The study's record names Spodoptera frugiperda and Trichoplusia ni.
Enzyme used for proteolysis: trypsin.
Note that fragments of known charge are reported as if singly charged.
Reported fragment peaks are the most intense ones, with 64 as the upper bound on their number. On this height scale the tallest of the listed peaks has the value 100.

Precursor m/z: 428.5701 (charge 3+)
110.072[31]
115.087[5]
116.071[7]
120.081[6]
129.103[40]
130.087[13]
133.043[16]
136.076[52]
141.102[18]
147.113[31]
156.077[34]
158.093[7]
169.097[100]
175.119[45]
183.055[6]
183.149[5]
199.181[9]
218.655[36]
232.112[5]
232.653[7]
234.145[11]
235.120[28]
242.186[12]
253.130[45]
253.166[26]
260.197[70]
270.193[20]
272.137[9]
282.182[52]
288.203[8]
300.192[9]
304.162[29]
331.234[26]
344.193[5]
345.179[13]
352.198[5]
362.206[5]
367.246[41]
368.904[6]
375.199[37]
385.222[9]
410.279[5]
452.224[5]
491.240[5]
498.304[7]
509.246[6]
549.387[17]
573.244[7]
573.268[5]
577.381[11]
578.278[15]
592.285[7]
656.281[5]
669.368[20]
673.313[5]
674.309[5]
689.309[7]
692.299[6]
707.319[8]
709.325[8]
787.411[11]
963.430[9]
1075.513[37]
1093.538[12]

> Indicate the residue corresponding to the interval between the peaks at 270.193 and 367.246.
Gap of 97.053 observed, consistent with residue mass 97.053 for proline (P).

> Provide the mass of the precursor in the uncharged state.
That works out to 1282.688 Da: (m/z − 1.00728) × 3.

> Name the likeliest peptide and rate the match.
#1 IRPPLESEQSK: very high, 99%

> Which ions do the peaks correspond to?
mz,ion
147.113,y1
234.145,y2
362.206,y3
578.278,y5
707.319,y6
270.193,b2
367.246,b3
232.653,b4^2+
577.381,b5
129.103,y1-H2O
130.087,y1-NH3
344.193,y3-H2O
345.179,y3-NH3
689.309,y6-H2O
253.166,b2-NH3
175.119,b3-H2O^2+
549.387,a5